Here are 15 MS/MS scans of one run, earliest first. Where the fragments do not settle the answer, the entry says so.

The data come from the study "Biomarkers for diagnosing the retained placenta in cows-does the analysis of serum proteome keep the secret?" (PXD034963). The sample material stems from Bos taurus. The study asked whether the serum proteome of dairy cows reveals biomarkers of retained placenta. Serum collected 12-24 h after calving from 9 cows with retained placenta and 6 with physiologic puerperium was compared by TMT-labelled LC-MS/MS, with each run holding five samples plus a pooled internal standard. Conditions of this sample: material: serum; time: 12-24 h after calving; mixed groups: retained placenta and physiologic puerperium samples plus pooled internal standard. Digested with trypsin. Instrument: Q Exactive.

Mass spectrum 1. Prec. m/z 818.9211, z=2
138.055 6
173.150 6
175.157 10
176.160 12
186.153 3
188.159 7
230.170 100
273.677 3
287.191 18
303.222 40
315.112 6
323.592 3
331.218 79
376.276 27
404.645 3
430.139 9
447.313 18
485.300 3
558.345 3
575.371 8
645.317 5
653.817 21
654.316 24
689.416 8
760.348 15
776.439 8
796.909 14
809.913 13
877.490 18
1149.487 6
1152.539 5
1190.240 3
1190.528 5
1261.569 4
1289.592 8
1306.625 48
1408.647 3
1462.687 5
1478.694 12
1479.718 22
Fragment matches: y1+ at 376.276; y2+ at 447.313; y3+ at 575.371; y4+ at 689.416; y5+ at 776.439; y6+ at 877.490; y8+ at 1152.539; y10+ at 1306.625; y10++ at 653.817; b1+ at 331.218; b4+ at 645.317; b5+ at 760.348; b9+ at 1190.528; b10+ at 1261.569; y3-NH3+ at 558.345; y10-NH3+ at 1289.592; a1+ at 303.222; parent-H2O++ at 809.913; internal-PGC(cam) at 315.112; internal-PGC(cam)D at 430.139; intact tag at 230.170; y10++ M+1 at 654.316
Hits:
  (tmt)-TPGC(cam)DTSNQAK(tmt) (confidence 99%)

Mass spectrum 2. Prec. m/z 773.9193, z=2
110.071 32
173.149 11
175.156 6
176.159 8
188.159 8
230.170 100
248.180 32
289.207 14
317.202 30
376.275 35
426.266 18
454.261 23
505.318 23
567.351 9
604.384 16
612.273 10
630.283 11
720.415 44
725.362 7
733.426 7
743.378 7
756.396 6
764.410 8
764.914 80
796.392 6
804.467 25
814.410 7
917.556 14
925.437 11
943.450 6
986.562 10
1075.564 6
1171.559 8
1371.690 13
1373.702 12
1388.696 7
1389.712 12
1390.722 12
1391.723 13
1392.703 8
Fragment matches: y1+ at 376.275; y2+ at 505.318; y3+ at 604.384; y4+ at 733.426; y5+ at 804.467; y6+ at 917.556; b1+ at 317.202; b3+ at 630.283; b4+ at 743.378; b5+ at 814.410; b6+ at 943.450; b8+ at 1171.559; b3-H2O+ at 612.273; b4-H2O+ at 725.362; b5-H2O+ at 796.392; b6-H2O+ at 925.437; a1+ at 289.207; parent-H2O++ at 764.914; imm. H at 110.071; intact tag at 230.170
Hits:
  (tmt)-SH(ox)C(cam)IAEVEK(tmt) (confidence 90%)

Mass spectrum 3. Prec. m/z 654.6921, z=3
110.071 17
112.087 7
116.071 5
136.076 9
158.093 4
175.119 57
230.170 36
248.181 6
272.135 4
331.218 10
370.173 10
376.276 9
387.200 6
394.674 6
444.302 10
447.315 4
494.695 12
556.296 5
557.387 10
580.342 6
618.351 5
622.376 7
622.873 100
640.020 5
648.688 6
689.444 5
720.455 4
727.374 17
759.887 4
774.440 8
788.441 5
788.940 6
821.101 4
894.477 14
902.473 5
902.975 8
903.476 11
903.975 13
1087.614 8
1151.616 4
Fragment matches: y1+ at 175.119; y3+ at 387.200; y7+ at 727.374; y14++ at 759.887; b1+ at 331.218; b2+ at 444.302; b3+ at 557.387; b4+ at 720.455; b9++ at 618.351; b13++ at 788.441; b15++ at 894.477; y1-NH3+ at 158.093; y2-H2O+ at 272.135; y3-NH3+ at 370.173; parent-H2O+++ at 648.688; imm. R-NH3 at 112.087; imm. Y at 136.076; intact tag at 230.170; b13++ M+1 at 788.940
Hits:
  (tmt)-TIIYGSTNRPSGVPDR (confidence 40%)

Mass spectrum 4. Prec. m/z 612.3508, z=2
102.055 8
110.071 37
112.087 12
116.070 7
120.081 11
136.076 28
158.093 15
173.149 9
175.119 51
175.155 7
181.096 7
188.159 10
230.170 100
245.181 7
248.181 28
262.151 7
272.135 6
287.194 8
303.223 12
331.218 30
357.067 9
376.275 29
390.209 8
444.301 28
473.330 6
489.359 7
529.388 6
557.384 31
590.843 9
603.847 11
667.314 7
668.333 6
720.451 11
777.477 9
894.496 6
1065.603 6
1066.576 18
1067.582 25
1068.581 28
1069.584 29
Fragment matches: y1+ at 175.119; y3+ at 390.209; y6+ at 667.314; b1+ at 331.218; b2+ at 444.301; b3+ at 557.384; b4+ at 720.451; b5+ at 777.477; y1-NH3+ at 158.093; y2-NH3+ at 272.135; a1+ at 303.223; a3+ at 529.388; imm. R-NH3 at 112.087; imm. Y at 136.076; intact tag at 230.170
Hits:
  (tmt)-TLIYGGTNR (confidence 75%)

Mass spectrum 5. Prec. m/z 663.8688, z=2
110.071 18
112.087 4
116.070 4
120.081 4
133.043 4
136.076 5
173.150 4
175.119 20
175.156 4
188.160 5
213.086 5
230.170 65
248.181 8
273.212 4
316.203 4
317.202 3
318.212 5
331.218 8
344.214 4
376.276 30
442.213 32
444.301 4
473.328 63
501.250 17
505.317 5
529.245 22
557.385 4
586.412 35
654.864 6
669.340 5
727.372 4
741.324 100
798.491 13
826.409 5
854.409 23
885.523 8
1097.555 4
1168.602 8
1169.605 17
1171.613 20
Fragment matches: y1+ at 376.276; y2+ at 473.328; y3+ at 586.412; y5+ at 798.491; y6+ at 885.523; b2+ at 442.213; b3+ at 529.245; b5+ at 741.324; b6+ at 854.409; a3+ at 501.250; a6+ at 826.409; parent-H2O++ at 654.864; internal-PD at 213.086; intact tag at 230.170
Hits:
  (tmt)-D(-h2o)DSPDLPK(tmt) (confidence 45%)
  (tmt)-DD(-h2o)SPDLPK(tmt) (confidence 45%)
Localization is not certain.

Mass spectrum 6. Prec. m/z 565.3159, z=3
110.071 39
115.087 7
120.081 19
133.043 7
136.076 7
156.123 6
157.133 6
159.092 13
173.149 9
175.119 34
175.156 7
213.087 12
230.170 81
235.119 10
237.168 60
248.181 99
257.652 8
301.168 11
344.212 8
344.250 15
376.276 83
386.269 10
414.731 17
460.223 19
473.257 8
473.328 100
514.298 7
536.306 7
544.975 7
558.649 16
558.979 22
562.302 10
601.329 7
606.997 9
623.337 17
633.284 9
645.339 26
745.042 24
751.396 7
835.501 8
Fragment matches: y1+ at 376.276; y2+ at 536.306; y3+ at 623.337; y4+ at 751.396; b2+ at 514.298; b2++ at 257.652; b3+ at 601.329; b3++ at 301.168; b5++ at 414.731; parent-H2O+++ at 558.649; imm. H at 110.071; imm. F at 120.081; imm. C(cam) at 133.043; intact tag at 230.170; parent-H2O+++ M+1 at 558.979
Hits:
  (tmt)-FHSLNIQSC(cam)K(tmt) via the M+2 peak (confidence 99%)

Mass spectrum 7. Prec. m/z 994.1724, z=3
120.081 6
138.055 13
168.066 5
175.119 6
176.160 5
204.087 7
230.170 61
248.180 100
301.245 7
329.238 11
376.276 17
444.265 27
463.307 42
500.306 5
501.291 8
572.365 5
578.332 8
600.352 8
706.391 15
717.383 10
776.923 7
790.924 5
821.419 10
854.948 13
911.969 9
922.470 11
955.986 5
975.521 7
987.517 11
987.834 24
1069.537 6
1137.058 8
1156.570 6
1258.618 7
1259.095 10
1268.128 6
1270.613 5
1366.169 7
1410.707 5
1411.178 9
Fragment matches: y1+ at 376.276; y15++ at 1137.058; b4+ at 706.391; b5+ at 821.419; b9+ at 1258.618; y17-H2O++ at 1259.095; parent-NH3+++ at 987.834; imm. F at 120.081; intact tag at 230.170
Hits:
  (tmt)-LTFDDSVHNADYYM(ox)QEAK(tmt)K(tmt) via the M+2 peak (confidence 40%)
  (tmt)-LTFDDSVHNADYYM(ox)Q(deam)EAK(tmt)K(tmt) via the M+1 peak (confidence 20%)
  (tmt)-LTFDDSVHN(deam)ADYYM(ox)QEAK(tmt)K(tmt) via the M+1 peak (confidence 5%)
A deamidated peptide is hard to tell from a heavier isotope of the unmodified one.

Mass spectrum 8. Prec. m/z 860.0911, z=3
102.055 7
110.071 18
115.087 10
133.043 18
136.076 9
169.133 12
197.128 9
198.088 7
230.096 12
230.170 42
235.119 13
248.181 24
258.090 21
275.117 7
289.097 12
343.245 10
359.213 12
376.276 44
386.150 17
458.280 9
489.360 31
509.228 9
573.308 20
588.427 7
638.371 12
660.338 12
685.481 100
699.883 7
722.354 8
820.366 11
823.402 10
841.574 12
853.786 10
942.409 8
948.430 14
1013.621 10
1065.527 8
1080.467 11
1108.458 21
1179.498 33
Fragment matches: y1+ at 376.276; y2+ at 489.360; y3+ at 588.427; y4+ at 685.481; y4++ at 343.245; y6+ at 841.574; y8+ at 1013.621; y11++ at 699.883; b1+ at 359.213; b2+ at 458.280; b3+ at 573.308; b4+ at 660.338; b5+ at 820.366; b6+ at 948.430; b7+ at 1108.458; b8+ at 1179.498; a7+ at 1080.467; internal-VP-CO at 169.133; internal-VP at 197.128; internal-PC(cam)-CO at 230.096; internal-PC(cam) at 258.090; internal-C(cam)Q at 289.097; internal-PC(cam)Q at 386.150; imm. E at 102.055; imm. C(cam) at 133.043; intact tag at 230.170
Hits:
  (tmt)-EVDSC(cam)QC(cam)APC(cam)QGN(deam)GVPVLK(tmt) via the M+1 peak (confidence 90%)

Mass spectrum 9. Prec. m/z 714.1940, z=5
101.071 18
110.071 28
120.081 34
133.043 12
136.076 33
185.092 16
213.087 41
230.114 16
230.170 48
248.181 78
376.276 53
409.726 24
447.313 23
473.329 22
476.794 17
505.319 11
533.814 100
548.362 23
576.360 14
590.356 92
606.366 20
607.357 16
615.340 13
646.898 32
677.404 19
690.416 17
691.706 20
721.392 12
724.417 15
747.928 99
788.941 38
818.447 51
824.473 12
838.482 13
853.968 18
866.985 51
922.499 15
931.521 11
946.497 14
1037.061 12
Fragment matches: b6++ at 476.794; b7++ at 533.814; b8++ at 590.356; b9++ at 646.898; b10++ at 690.416; b11++ at 747.928; b13++ at 853.968; imm. Q at 101.071; imm. H at 110.071; imm. F at 120.081; intact tag at 230.170
Hits:
  (tmt)-RPQELVNLLSDPDQGVEVTGHFETAK(tmt)AR via the M+2 peak (confidence 90%)

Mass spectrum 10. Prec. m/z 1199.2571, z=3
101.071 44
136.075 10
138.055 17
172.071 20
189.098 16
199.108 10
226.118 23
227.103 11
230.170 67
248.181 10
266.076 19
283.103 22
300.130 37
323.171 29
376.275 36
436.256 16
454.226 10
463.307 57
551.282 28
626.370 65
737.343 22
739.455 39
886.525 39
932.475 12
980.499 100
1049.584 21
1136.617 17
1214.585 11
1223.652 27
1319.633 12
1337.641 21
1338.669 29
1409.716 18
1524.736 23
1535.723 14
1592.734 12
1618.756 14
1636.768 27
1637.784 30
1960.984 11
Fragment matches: y1+ at 376.275; y2+ at 463.307; y3+ at 626.370; y4+ at 739.455; y5+ at 886.525; y6+ at 1049.584; y7+ at 1136.617; y8+ at 1223.652; y9+ at 1338.669; y10+ at 1409.716; y11+ at 1524.736; y15++ at 980.499; b2+ at 172.071; b3+ at 300.130; b9+ at 1214.585; b12+ at 1535.723; b13+ at 1636.768; b3-NH3+ at 283.103; b13-H2O+ at 1618.756; internal-TP at 199.108; internal-QP at 226.118; internal-PE at 227.103; internal-PPQ at 323.171; internal-PPQL at 436.256; internal-PQLD at 454.226; internal-PPQLD at 551.282; imm. Q at 101.071; imm. Y at 136.075; intact tag at 230.170; b13+ M+1 at 1637.784
Hits:
  NGQPESEDK(tmt)YGTTPPQLDADSSYFLYSK(tmt) (confidence 99%)

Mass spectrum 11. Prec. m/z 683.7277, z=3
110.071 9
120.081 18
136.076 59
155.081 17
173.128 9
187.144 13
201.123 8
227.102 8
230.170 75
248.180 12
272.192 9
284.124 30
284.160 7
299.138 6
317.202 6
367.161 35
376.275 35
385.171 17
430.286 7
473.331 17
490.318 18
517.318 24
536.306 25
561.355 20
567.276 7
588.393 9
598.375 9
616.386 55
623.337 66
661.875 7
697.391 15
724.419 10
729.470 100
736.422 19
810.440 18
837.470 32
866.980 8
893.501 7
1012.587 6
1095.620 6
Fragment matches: y1+ at 376.275; y2+ at 536.306; y3+ at 623.337; y4+ at 736.422; y5+ at 837.470; y13++ at 810.440; y14++ at 866.980; b1+ at 317.202; b2+ at 430.286; b3+ at 517.318; b4+ at 616.386; b5+ at 729.470; b8+ at 1012.587; b4-H2O+ at 598.375; b9-H2O+ at 1095.620; a4+ at 588.393; internal-PG at 155.081; internal-LS-CO at 173.128; internal-LS at 201.123; internal-PGE at 284.124; internal-PGET at 385.171; intact tag at 230.170
Hits:
  (tmt)-SLSVIPGETVTISC(cam)K(tmt) (confidence 99%)

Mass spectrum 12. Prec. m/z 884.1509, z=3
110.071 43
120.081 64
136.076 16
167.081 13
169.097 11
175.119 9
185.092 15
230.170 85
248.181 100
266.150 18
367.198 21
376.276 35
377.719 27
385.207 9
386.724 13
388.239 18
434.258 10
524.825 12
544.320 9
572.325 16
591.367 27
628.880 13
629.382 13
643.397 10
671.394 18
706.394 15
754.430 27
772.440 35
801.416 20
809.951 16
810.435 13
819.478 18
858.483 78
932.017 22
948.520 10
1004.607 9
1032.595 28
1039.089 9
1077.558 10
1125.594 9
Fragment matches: y1+ at 376.276; y14++ at 948.520; b5+ at 754.430; y12-NH3++ at 809.951; intact tag at 230.170
Hits:
  (tmt)-APEVQLM(ox)VQ(deam)SSWLRDSLSK(tmt) via the M+1 peak (confidence 45%)
  (tmt)-APEVQLM(ox)VQSSWLRDSLSK(tmt) via the M+2 peak (confidence 15%)
A deamidated peptide is hard to tell from a heavier isotope of the unmodified one.

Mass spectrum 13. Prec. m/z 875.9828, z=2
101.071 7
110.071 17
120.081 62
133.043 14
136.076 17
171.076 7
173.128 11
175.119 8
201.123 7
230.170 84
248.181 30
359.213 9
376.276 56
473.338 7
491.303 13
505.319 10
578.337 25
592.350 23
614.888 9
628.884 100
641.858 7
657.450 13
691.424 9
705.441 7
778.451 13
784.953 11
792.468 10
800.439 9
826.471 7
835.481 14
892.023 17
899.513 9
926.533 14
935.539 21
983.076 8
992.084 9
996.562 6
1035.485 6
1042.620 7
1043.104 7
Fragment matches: y1+ at 175.119; y7-H2O+ at 800.439; imm. C(cam) at 133.043; intact tag at 230.170
Hits:
  (tmt)-ALEC(cam)IGGISSREAR via the M+3 peak (confidence 60%)
  (tmt)-TDATEALDLSEK(tmt) (confidence 10%)
The fragments do not clearly separate these candidates.

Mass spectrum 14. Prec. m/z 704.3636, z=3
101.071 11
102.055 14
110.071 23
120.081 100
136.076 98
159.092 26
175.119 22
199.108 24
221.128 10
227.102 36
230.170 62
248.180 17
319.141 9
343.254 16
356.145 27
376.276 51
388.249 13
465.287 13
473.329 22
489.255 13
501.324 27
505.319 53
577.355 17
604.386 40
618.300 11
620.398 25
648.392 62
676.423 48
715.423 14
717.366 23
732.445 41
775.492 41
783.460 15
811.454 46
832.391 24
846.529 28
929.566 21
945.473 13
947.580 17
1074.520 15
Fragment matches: y1+ at 175.119; y3+ at 489.255; y4+ at 618.300; y5+ at 717.366; y6+ at 832.391; y7+ at 945.473; y8+ at 1074.520; b1+ at 343.254; b3+ at 501.324; b4+ at 648.392; b5+ at 811.454; a3+ at 473.329; a4+ at 620.398; a5+ at 783.460; internal-PE-CO at 199.108; internal-PE at 227.102; internal-PEE at 356.145; imm. Q at 101.071; imm. E at 102.055; imm. F at 120.081; imm. Y at 136.076; imm. W at 159.092; intact tag at 230.170
Hits:
  (tmt)-ITGFYPEEIDVEWQR (confidence 99%)

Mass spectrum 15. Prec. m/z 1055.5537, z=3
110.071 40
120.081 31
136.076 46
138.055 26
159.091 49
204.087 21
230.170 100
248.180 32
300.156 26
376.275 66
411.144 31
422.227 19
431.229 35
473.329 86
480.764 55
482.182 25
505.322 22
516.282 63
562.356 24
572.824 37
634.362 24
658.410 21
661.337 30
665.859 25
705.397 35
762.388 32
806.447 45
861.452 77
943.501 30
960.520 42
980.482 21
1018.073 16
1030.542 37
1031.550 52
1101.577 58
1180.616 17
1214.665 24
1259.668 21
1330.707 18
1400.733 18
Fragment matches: y1+ at 376.275; y2+ at 505.322; y3+ at 634.362; y4+ at 705.397; y5+ at 806.447; y6+ at 943.501; y7+ at 1030.542; y8+ at 1101.577; y9+ at 1214.665; y10+ at 1400.733; b4+ at 661.337; b5+ at 762.388; b6+ at 861.452; b7+ at 960.520; b8+ at 1031.550; b10+ at 1259.668; b11+ at 1330.707; internal-ALD at 300.156; imm. H at 110.071; imm. Y at 136.076; imm. W at 159.091; intact tag at 230.170
Hits:
  (tmt)-STQDTVVALDALSAYWIASHTAEEK(tmt) (confidence 75%)